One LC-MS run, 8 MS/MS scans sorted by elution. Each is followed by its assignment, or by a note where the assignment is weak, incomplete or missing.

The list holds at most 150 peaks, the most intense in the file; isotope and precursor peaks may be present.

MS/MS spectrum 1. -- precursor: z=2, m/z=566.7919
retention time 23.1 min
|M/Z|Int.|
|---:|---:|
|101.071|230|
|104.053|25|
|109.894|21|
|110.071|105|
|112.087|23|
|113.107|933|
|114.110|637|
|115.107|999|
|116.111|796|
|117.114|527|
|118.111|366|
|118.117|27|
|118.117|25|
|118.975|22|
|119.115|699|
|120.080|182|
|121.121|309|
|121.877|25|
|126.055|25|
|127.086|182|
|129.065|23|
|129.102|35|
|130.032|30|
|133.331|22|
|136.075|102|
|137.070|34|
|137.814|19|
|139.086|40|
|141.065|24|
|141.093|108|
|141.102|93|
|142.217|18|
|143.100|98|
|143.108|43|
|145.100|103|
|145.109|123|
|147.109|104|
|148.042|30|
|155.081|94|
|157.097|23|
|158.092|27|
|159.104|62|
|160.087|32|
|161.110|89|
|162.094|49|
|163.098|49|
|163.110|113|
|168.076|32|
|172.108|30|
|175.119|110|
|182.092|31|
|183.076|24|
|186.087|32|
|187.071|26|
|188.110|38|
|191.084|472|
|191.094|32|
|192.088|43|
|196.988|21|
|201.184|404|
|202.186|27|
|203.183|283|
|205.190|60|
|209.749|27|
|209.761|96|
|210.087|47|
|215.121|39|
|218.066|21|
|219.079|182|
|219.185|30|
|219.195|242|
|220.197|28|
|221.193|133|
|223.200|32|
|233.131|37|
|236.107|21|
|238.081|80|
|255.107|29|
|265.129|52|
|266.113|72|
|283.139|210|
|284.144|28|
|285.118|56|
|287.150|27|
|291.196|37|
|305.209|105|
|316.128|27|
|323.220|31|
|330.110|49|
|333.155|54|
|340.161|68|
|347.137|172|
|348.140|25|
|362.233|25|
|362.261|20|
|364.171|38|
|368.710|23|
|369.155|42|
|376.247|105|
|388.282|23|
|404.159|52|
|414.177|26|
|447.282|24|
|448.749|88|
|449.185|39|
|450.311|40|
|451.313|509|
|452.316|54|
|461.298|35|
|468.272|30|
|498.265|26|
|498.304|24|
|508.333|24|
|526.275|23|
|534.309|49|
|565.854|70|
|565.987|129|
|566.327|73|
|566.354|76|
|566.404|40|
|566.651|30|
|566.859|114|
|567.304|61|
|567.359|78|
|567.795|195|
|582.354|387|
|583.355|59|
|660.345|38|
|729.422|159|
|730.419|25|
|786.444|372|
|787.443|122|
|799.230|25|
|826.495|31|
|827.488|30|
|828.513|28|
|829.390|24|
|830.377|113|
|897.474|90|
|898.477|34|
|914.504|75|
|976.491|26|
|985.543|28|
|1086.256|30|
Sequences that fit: {"M[Oxidation]AQGFMK[iTRAQ8plex]": "confident, 99%"}
Calculated mass: 1131.5723 Da
Intensity explained: 59%
Ions assigned:
101.071,immonium Q
104.053,immonium M
113.107,tag reporter
114.110,tag reporter
115.107,tag reporter
116.111,tag reporter
117.114,tag reporter
118.111,tag reporter
118.117,tag reporter
118.117,tag reporter
119.115,tag reporter
121.121,tag reporter
155.081,b_2-CH4SO
191.084,a_2
192.088,a_2+i
219.079,b_2
283.139,b_3-CH4SO
284.144,b_3-CH4SO+i
305.209,intact tag
330.110,b_3-NH3
333.155,QGF internal
340.161,b_4-CH4SO
347.137,b_3
348.140,b_3+i
404.159,b_4
451.313,y_1
452.316,y_1+i
582.354,y_2
583.355,y_2+i
729.422,y_3
730.419,y_3+i
786.444,y_4
787.443,y_4+i
897.474,y_5-NH3
898.477,y_5-NH3+i
914.504,y_5
985.543,y_6

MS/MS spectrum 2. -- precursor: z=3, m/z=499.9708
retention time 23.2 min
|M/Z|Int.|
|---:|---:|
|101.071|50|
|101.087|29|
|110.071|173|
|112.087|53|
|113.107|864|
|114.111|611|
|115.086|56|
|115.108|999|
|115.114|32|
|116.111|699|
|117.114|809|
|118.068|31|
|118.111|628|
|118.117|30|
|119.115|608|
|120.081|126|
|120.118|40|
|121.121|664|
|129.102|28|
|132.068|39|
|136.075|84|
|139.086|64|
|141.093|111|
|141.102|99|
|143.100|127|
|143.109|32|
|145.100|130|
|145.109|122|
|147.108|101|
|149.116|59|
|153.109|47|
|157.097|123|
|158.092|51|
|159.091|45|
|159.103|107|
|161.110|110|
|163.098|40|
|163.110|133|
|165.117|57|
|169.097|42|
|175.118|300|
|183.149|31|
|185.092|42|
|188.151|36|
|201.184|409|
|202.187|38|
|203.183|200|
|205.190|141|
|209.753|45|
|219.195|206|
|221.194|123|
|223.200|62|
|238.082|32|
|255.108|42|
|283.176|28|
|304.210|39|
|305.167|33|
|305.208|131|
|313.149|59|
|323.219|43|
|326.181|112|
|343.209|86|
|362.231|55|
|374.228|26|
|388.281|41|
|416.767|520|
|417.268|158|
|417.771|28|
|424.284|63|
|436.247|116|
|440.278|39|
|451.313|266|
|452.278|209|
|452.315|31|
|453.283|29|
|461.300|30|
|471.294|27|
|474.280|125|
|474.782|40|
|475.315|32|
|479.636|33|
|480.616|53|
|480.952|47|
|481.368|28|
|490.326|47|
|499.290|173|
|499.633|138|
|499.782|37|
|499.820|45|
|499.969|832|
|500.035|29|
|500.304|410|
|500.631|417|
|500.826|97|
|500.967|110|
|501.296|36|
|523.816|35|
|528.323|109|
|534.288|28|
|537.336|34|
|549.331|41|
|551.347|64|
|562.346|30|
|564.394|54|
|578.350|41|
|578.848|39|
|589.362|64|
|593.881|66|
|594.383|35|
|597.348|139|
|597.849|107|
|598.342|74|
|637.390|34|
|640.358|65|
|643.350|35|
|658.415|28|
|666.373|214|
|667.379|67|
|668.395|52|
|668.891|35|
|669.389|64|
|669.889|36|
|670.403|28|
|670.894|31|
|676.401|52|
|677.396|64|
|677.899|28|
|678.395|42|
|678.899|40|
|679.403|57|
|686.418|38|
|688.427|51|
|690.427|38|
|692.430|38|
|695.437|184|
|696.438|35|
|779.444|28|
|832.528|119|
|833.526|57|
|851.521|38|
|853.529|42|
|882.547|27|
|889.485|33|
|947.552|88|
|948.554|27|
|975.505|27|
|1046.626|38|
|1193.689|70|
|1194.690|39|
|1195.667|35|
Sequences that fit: {"[iTRAQ8plex]-FVN[Deamidated]GK[iTRAQ8plex]PAR": "confident, 98%"}
Calculated mass: 1496.8925 Da
Intensity explained: 55%
Ions assigned:
112.087,immonium R-NH3
113.107,tag reporter
114.111,tag reporter
115.108,tag reporter
115.114,tag reporter
116.111,tag reporter
117.114,tag reporter
118.111,tag reporter
118.117,tag reporter
119.115,tag reporter
120.118,tag reporter
121.121,tag reporter
158.092,y_1-NH3
175.118,y_1
326.181,y_3-NH3
343.209,y_3
416.767,y_5²⁺
417.268,y_5²⁺+i
417.771,y_5²⁺+2i
424.284,a_1
452.278,b_1
453.283,b_1+i
474.280,y_6²⁺
474.782,y_6²⁺+i
499.969,parent³⁺
500.304,parent³⁺+i
523.816,y_7²⁺
551.347,b_2
578.350,b_5²⁺
578.848,b_5²⁺+i
658.415,GK[iTRAQ8plex]PA internal
666.373,b_3
667.379,b_3+i
832.528,y_5
833.526,y_5+i
947.552,y_6
948.554,y_6+i
1046.626,y_7

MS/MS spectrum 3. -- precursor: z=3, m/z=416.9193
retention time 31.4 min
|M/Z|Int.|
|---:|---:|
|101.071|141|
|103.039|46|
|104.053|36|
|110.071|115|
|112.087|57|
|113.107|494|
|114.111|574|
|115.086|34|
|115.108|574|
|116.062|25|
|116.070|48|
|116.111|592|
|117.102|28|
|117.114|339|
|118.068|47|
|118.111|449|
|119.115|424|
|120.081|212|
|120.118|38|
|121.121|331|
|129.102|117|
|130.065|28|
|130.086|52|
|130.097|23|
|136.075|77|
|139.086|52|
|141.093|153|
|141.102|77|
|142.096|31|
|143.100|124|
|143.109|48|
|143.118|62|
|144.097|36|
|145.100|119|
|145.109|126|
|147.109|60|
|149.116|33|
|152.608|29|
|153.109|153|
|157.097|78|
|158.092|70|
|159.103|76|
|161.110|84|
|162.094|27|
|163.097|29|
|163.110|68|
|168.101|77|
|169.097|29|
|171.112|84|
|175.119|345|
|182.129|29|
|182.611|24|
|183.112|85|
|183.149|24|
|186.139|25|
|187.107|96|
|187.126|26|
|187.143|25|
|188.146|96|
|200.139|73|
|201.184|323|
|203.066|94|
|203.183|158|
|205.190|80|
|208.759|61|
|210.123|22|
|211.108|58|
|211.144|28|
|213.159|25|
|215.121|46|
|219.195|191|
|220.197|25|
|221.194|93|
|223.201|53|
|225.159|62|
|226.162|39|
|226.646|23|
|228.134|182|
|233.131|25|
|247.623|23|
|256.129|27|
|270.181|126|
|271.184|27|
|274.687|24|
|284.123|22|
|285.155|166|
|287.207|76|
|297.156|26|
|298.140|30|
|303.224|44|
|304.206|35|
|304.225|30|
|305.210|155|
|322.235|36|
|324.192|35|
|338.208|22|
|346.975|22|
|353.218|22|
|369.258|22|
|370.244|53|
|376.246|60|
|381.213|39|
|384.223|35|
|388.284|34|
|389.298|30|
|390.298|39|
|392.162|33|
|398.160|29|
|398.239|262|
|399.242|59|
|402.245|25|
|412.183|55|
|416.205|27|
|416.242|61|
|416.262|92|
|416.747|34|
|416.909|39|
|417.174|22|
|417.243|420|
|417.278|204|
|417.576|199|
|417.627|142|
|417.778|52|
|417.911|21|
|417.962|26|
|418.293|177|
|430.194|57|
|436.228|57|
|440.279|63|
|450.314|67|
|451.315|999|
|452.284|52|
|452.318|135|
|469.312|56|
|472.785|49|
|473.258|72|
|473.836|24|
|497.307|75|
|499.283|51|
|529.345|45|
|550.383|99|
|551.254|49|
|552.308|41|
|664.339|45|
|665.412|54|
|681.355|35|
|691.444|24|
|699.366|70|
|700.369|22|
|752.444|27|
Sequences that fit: {"LGVQVSDVK[iTRAQ8plex]": "confident, 99%"}
Calculated mass: 1247.7392 Da
Intensity explained: 46%
Ions assigned:
101.071,immonium Q
113.107,tag reporter
114.111,tag reporter
115.108,tag reporter
116.111,tag reporter
117.102,tag reporter
117.114,tag reporter
118.111,tag reporter
119.115,tag reporter
120.118,tag reporter
121.121,tag reporter
143.118,a_2
171.112,b_2
270.181,b_3
271.184,b_3+i
285.155,GVQ internal
305.210,intact tag
370.244,a_4
381.213,b_4-NH3
384.223,GVQV internal
398.239,b_4
399.242,b_4+i
430.194,QVSD internal
451.315,y_1
452.318,y_1+i
469.312,a_5
497.307,b_5
550.383,y_2
665.412,y_3
681.355,b_7-H2O
699.366,b_7
700.369,b_7+i
752.444,y_4

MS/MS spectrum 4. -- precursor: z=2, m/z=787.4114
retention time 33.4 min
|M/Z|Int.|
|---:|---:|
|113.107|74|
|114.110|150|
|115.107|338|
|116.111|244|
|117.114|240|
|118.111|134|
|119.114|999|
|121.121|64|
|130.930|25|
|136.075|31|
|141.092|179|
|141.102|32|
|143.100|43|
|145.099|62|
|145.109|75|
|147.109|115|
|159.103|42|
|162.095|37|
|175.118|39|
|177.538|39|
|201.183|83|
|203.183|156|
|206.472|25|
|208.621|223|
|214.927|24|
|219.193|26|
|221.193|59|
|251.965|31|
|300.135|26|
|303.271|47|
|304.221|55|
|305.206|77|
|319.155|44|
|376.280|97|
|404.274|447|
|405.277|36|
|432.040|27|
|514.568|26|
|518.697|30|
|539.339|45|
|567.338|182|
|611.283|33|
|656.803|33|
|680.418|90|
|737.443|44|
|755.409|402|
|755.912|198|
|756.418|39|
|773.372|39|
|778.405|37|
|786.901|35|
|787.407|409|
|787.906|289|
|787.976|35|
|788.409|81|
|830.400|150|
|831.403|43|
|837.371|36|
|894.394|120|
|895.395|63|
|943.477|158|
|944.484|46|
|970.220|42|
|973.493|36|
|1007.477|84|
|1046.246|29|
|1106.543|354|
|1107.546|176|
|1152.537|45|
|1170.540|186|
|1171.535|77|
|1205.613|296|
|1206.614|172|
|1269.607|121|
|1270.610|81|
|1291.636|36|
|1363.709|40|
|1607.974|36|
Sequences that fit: {"[iTRAQ8plex]-VYLGPETTRSM[Oxidation]": "confident, 98%"}
Calculated mass: 1572.8124 Da
Intensity explained: 70%
Specificity: one end was not made by the enzyme
Ions assigned:
113.107,tag reporter
114.110,tag reporter
115.107,tag reporter
116.111,tag reporter
117.114,tag reporter
118.111,tag reporter
119.114,tag reporter
121.121,tag reporter
136.075,immonium Y
376.280,a_1
404.274,b_1
405.277,b_1+i
539.339,a_2
567.338,b_2
611.283,y_5
680.418,b_3
737.443,b_4
755.409,parent-CH4SO²⁺
755.912,parent-CH4SO²⁺+i
756.418,parent-CH4SO²⁺+2i
773.372,y_7-CH4SO
778.405,parent-H2O²⁺
787.407,parent²⁺
787.906,parent²⁺+i
788.409,parent²⁺+2i
830.400,y_8-CH4SO
831.403,y_8-CH4SO+i
837.371,y_7
894.394,y_8
895.395,y_8+i
943.477,y_9-CH4SO
944.484,y_9-CH4SO+i
1007.477,y_9
1106.543,y_10-CH4SO
1107.546,y_10-CH4SO+i
1152.537,y_10-H2O
1170.540,y_10
1171.535,y_10+i

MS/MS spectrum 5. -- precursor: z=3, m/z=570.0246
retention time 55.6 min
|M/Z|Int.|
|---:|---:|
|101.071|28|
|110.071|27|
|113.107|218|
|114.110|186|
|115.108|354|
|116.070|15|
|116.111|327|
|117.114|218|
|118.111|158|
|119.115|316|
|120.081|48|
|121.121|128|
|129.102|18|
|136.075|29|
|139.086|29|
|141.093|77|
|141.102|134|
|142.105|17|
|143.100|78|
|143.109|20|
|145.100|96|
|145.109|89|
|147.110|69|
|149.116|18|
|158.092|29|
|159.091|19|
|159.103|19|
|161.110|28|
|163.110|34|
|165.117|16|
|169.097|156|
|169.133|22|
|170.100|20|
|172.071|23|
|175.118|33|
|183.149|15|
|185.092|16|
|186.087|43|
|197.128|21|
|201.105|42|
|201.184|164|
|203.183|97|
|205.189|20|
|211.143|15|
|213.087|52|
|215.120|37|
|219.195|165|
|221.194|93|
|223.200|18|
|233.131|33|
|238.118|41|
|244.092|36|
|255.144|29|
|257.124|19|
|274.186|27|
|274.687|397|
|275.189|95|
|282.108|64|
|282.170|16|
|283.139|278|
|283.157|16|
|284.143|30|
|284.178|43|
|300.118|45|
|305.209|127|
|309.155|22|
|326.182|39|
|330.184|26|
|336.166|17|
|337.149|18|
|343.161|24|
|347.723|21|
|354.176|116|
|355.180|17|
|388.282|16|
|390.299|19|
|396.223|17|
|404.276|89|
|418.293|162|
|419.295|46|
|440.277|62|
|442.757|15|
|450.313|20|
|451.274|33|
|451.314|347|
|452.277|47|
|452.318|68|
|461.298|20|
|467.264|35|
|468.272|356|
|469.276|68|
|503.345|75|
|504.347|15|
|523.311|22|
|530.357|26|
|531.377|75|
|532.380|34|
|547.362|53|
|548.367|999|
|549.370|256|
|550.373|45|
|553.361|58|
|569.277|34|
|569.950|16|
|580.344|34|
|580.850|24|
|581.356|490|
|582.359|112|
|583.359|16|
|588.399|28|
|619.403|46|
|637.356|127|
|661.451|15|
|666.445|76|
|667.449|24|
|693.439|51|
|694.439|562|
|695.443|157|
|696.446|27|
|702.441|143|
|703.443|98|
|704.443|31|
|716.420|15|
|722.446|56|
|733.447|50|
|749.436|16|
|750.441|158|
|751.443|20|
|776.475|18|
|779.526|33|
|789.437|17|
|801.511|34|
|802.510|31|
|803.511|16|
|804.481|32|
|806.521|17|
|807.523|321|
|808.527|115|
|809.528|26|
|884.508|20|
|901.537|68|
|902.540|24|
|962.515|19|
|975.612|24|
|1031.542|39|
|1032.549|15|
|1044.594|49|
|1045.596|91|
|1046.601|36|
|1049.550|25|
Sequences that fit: {"[iTRAQ8plex]-YLLLPANAPK[iTRAQ8plex]": "confident, 99%"}
Calculated mass: 1707.0545 Da
Intensity explained: 67%
Specificity: one end was not made by the enzyme
Ions assigned:
113.107,tag reporter
114.110,tag reporter
115.108,tag reporter
116.111,tag reporter
117.114,tag reporter
118.111,tag reporter
119.115,tag reporter
121.121,tag reporter
136.075,immonium Y
141.102,PA-CO internal
142.105,PA-CO internal+i
158.092,AN-CO internal
169.097,PA internal
170.100,PA internal+i
183.149,LP-CO internal
186.087,AN internal
211.143,LP internal
257.124,ANA internal
274.687,y_2²⁺
275.189,y_2²⁺+i
283.139,PAN internal
284.143,PAN internal+i
305.209,intact tag
354.176,PANA internal
355.180,PANA internal+i
396.223,LPAN internal
440.277,a_1
442.757,y_6-NH3²⁺
451.274,y_6²⁺
451.314,y_1
452.318,y_1+i
468.272,b_1
469.276,b_1+i
530.357,y_2-H2O
548.367,y_2
549.370,y_2+i
550.373,y_2+2i
553.361,a_2
581.356,b_2
582.359,b_2+i
583.359,b_2+2i
619.403,y_3
666.445,a_3
667.449,a_3+i
694.439,b_3
695.443,b_3+i
696.446,b_3+2i
716.420,y_4-NH3
733.447,y_4
779.526,a_4
804.481,y_5
807.523,b_4
808.527,b_4+i
809.528,b_4+2i
884.508,y_6-NH3
901.537,y_6
902.540,y_6+i
975.612,b_6

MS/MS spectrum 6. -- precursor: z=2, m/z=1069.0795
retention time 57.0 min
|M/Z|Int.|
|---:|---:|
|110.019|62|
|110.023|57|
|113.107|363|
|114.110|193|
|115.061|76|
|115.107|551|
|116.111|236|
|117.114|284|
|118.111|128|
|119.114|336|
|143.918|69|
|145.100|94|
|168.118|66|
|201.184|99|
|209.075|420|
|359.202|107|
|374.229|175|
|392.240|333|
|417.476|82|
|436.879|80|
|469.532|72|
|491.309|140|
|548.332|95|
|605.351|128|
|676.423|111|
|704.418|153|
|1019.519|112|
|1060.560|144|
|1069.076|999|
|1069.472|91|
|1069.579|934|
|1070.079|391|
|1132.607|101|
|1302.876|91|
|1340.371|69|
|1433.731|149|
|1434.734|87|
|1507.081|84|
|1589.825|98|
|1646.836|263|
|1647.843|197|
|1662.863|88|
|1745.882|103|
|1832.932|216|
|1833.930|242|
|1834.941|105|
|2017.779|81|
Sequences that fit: {"[iTRAQ8plex]-SVGGVATEINAVNYVSPR": "fairly confident, 90%"}
Calculated mass: 2136.1482 Da
Intensity explained: 75%
Specificity: one end was not made by the enzyme
Ions assigned:
113.107,tag reporter
114.110,tag reporter
115.107,tag reporter
116.111,tag reporter
117.114,tag reporter
118.111,tag reporter
119.114,tag reporter
359.202,y_3
392.240,b_1
491.309,b_2
548.332,b_3
605.351,b_4
676.423,a_5
704.418,b_5
1019.519,y_9
1060.560,parent-NH3²⁺
1069.076,parent²⁺
1069.579,parent²⁺+i
1070.079,parent²⁺+2i
1132.607,y_10
1433.731,y_13
1434.734,y_13+i
1589.825,y_15
1646.836,y_16
1647.843,y_16+i
1662.863,b_14-NH3
1745.882,y_17

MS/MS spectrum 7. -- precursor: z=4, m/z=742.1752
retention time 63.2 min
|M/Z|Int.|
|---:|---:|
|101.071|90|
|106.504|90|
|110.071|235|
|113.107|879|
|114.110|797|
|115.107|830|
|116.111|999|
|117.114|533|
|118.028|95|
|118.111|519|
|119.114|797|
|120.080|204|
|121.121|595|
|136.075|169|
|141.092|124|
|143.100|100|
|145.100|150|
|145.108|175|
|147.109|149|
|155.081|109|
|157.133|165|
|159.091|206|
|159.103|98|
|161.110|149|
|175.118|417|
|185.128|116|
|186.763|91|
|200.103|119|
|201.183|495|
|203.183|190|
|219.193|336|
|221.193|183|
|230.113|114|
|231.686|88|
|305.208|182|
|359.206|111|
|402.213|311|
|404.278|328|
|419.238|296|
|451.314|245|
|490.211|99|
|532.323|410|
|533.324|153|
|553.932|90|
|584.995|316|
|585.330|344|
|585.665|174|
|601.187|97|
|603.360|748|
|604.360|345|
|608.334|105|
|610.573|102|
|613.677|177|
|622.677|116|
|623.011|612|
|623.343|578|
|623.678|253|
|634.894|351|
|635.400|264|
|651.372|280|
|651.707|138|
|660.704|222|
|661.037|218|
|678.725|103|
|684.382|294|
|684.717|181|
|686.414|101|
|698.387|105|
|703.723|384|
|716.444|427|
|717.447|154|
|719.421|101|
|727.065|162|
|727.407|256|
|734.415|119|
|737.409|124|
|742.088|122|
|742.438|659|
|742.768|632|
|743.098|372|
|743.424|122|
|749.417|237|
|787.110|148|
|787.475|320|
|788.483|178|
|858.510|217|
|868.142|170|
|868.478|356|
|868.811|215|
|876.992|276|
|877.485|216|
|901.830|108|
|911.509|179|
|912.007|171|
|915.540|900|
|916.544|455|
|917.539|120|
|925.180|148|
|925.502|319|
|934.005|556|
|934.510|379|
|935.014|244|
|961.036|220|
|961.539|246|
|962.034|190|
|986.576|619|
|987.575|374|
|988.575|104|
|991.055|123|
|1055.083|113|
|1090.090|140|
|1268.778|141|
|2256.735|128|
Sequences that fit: {"[iTRAQ8plex]-RFEVK[iTRAQ8plex]PGQSN[Deamidated]NIAGAALALPFR": "leaning, 80%", "[iTRAQ8plex]-RFEVK[iTRAQ8plex]PGQ[Deamidated]SNNIAGAALALPFR": "doubtful, 10%", "[iTRAQ8plex]-RFEVK[iTRAQ8plex]PGQSNN[Deamidated]IAGAALALPFR": "doubtful, 5%"}
Ions assigned under the best match:
101.071,immonium Q
113.107,tag reporter
114.110,tag reporter
115.107,tag reporter
116.111,tag reporter
117.114,tag reporter
118.111,tag reporter
119.114,tag reporter
121.121,tag reporter
155.081,PG internal
157.133,IA-CO internal
175.118,y_1
185.128,IA internal
200.103,AGA internal
305.208,intact tag
402.213,y_3-NH3
419.238,y_3
532.323,y_4
533.324,y_4+i
584.995,b_10³⁺
585.330,b_10³⁺+i
585.665,b_10³⁺+2i
603.360,y_5
604.360,y_5+i
623.011,b_11³⁺
623.343,b_11³⁺+i
623.678,b_11³⁺+2i
634.894,b_5²⁺
635.400,b_5²⁺+i
660.704,b_12³⁺
661.037,b_12³⁺+i
684.382,b_13³⁺
684.717,b_13³⁺+i
716.444,y_6
717.447,y_6+i
719.421,b_3-H2O
727.065,b_15³⁺
737.409,b_3
787.475,y_7
788.483,y_7+i
858.510,y_8
868.478,b_10-NH3²⁺
876.992,b_10²⁺
915.540,y_9
916.544,y_9+i
917.539,y_9+2i
925.502,b_11-NH3²⁺
934.005,b_11²⁺
934.510,b_11²⁺+i
935.014,b_11²⁺+2i
986.576,y_10
987.575,y_10+i
988.575,y_10+2i
1090.090,b_15²⁺
1268.778,b_5

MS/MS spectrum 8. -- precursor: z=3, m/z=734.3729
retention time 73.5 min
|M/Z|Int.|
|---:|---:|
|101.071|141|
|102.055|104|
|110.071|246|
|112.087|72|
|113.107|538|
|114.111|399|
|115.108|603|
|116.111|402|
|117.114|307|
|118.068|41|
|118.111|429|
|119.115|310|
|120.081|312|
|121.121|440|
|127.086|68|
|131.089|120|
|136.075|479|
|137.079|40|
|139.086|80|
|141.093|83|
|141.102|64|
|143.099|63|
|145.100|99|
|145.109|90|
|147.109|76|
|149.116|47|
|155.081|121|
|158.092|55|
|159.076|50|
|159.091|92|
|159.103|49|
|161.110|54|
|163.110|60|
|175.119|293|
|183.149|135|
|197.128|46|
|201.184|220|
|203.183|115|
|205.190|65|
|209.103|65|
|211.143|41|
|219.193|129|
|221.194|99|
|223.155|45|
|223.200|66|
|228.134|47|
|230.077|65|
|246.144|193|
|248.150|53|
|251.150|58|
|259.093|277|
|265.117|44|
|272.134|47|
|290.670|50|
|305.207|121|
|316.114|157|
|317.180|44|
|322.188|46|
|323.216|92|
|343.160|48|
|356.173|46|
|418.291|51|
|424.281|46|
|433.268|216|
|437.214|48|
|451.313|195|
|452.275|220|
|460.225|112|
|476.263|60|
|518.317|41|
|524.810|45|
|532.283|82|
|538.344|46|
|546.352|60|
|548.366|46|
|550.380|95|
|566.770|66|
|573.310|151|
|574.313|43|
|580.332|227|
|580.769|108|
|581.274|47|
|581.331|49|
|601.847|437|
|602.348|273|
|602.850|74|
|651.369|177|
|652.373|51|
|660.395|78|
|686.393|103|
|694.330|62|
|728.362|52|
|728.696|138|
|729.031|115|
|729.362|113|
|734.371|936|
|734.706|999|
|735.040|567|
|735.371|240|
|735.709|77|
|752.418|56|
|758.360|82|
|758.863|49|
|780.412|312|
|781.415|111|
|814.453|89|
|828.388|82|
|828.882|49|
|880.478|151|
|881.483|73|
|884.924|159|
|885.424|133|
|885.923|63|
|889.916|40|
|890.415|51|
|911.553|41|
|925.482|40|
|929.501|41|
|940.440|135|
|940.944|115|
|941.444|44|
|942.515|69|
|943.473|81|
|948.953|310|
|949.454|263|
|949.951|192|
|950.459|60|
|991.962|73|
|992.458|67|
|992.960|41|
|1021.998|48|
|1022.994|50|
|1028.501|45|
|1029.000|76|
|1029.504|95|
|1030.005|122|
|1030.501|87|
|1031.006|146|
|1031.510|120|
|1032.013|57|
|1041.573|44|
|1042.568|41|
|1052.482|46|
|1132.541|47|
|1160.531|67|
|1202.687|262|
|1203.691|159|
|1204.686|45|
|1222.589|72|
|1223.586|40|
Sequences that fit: {"[iTRAQ8plex]-QINVTC[Methylthio]EVQQLLGNNR plus a sodium ion in place of a proton (+21.982 Da), site not determined": "fairly confident, 90%"}
Ions assigned:
101.071,immonium Q
112.087,immonium R-NH3
113.107,tag reporter
114.111,tag reporter
115.108,tag reporter
116.111,tag reporter
117.114,tag reporter
118.111,tag reporter
119.115,tag reporter
121.121,tag reporter
158.092,y_1-NH3
175.119,y_1
272.134,y_2-NH3
433.268,b_1
460.225,y_4
546.352,b_2
573.310,y_5
574.313,y_5+i
660.395,b_3
686.393,y_6
728.362,parent-H2O³⁺
728.696,parent-NH3³⁺
729.031,parent-NH3³⁺+i
729.362,parent-NH3³⁺+2i
734.371,parent³⁺
734.706,parent³⁺+i
735.040,parent³⁺+2i
735.371,parent³⁺+3i
814.453,y_7
828.388,y_14²⁺
828.882,y_14²⁺+i
884.924,y_15²⁺
885.424,y_15²⁺+i
885.923,y_15²⁺+2i
925.482,y_8-NH3
942.515,y_8
1041.573,y_9
1042.568,y_9+i
1132.541,a_7
1160.531,b_7

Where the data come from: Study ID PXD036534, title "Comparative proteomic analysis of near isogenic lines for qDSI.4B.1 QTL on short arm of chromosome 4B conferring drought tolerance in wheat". Sample organism: Triticum aestivum. Flag leaf protein extracted in SDS buffer, chloroform/methanol precipitated, trypsin digested, reduced/alkylated (TCEP/MMTS), iTRAQ 8-plex labelled and pooled; high-pH C18 fractionation into 12 fractions; nanoLC C18 on Q Exactive HF, data-dependent MS/MS. Sample details: strain: near-isogenic line pair qDSI.4B.1-8; material: flag leaf; time: 7 days after anthesis; fraction: 8. The protease here was trypsin. These spectra were measured on Q Exactive HF.